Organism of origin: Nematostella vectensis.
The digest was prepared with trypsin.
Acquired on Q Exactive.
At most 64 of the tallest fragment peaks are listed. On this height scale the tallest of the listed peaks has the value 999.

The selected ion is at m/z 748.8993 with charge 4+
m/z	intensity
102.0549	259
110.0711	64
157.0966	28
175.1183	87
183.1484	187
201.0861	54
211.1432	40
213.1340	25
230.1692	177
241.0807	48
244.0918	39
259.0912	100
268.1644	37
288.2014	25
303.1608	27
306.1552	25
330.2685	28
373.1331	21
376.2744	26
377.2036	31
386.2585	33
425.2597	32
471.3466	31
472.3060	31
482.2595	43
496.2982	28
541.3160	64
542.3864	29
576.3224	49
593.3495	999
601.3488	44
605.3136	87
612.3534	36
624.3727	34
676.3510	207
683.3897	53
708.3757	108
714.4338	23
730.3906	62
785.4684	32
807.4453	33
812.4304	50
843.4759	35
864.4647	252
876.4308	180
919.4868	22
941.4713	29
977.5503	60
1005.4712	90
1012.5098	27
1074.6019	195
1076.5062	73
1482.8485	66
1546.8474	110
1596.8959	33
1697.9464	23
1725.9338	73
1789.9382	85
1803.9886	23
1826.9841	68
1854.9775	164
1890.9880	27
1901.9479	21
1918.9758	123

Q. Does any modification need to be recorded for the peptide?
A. Reportable modification: yes; a TMT 6/10/11-plex tag on the N-terminus, oxidation on M1 and a TMT 6/10/11-plex tag on K10.

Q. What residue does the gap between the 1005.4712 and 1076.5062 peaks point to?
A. A residue mass of 71.0371, that of alanine (A), matches the observed gap of 71.0350.

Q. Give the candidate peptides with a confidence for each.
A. (tmt)-M(ox)LDAAEEALK(tmt)NEEPIGVDPAHLR, probability 99%

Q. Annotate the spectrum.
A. y5 = 593.3495 | Imm-E = 102.0549 | y8 = 864.4647 | b4 = 676.3510 | y10 = 1074.6019 | int PI-CO = 183.1484 | b6 = 876.4308 | tag ion = 230.1692 | b13-CH4SO = 1854.9775 | b13 = 1918.9758 | b10 = 1546.8474 | y6 = 708.3757 | int EE = 259.0912 | b7 = 1005.4712 | b3 = 605.3136 | y1 = 175.1183 | b12 = 1789.9382 | b8 = 1076.5062 | b12-CH4SO = 1725.9338 | b10-CH4SO = 1482.8485 | Imm-H = 110.0711 | b3-CH4SO = 541.3160 | int K(tmt)NEE = 730.3906 | y9 = 977.5503 | int AE = 201.0861 | b5-CH4SO = 683.3897 | b6-CH4SO = 812.4304 | y5-NH3 = 576.3224 | int EE-H2O = 241.0807 | int K(tmt)NE = 601.3488 | int PIGVD = 482.2595 | int PI = 211.1432 | int NE = 244.0918 | int PIG = 268.1644 | b4-CH4SO = 612.3534 | b11-CH4SO = 1596.8959 | y7 = 807.4453 | y3 = 425.2597 | int LK(tmt) = 471.3466 | b1 = 377.2036 | int K(tmt)N = 472.3060 | b7-CH4SO = 941.4713 | int ALK(tmt) = 542.3864 | int GV = 157.0966 | y4 = 496.2982 | a13 = 1890.9880 | b8-CH4SO = 1012.5098 | int PAH = 306.1552 | y2 = 288.2014 | y3^2 = 213.1340 | y14 = 1803.9886 | int LK(tmt)NE = 714.4338 | int NEE = 373.1331 | b13-NH3 = 1901.9479

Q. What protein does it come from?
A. Microtubule-actin cross-linking factor 1 (NEMVEDRAFT_v1g189121, A7SF35), residues 732 to 754 (other genes whose proteins hold it: 1).

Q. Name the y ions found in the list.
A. y1, y2, y3, y4, y5, y6, y7, y8, y9, y10 and y14.

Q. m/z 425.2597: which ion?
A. The m/z 425.2597 peak is y3, meaning the last 3 residues (HLR), charge 1+.